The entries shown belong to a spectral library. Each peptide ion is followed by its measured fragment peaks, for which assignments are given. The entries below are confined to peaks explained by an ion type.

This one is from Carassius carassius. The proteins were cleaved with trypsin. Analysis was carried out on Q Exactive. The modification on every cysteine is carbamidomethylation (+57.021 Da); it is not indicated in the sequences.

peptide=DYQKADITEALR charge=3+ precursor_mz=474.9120
175.1193[29.1] "y1"
251.1024[63.9] "a2"
279.0974[6.5] "b2"
288.2062[6.6] "y2"
359.2408[49.5] "y3"
488.2807[81.8] "y4"
564.3120[12.6] "y10-17(2+)"
589.3302[100.0] "y5"
721.3084[49.1] "b6"
817.4360[13.3] "y7"
888.4818[21.6] "y8"
Conf.: 99%